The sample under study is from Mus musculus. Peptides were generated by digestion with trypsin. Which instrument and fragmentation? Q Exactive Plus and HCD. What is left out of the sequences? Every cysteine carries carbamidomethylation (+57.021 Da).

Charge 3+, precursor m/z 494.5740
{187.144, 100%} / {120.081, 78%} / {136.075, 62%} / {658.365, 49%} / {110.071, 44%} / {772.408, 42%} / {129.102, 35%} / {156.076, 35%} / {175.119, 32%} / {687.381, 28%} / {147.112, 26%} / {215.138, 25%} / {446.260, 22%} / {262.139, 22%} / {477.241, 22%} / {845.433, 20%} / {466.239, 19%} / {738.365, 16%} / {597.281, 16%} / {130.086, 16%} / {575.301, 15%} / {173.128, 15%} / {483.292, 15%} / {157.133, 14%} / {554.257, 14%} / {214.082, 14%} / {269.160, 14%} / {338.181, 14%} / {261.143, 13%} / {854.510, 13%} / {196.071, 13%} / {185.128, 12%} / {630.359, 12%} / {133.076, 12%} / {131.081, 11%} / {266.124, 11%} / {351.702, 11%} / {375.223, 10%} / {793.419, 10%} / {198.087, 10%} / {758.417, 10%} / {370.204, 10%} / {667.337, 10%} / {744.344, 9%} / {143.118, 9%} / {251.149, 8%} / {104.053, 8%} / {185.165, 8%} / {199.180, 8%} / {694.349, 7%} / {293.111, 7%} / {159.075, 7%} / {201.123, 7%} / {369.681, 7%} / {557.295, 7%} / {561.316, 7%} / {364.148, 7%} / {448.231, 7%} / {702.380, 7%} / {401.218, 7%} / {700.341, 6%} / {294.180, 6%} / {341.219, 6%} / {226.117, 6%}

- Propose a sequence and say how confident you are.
  #1 TVHQMFYEALDK	high

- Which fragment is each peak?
  104.053 M immonium; 110.071 H immonium; 120.081 F immonium; 129.102 y1-H2O+; 130.086 y1-NH3+; 136.075 Y immonium; 147.112 y1+; 173.128 a2+; 201.123 b2+; 262.139 y2+; 338.181 b3+; 364.148 internal YEA; 375.223 y3+; 446.260 y4+; 448.231 b4-H2O+; 466.239 b4+; 557.295 y5-H2O+; 575.301 y5+; 597.281 b5+; 738.365 y6+; 744.344 b6+

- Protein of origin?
  Long-chain-fatty-acid--CoA ligase ACSBG1 (Acsbg1, Q99PU5), residues 101 to 112.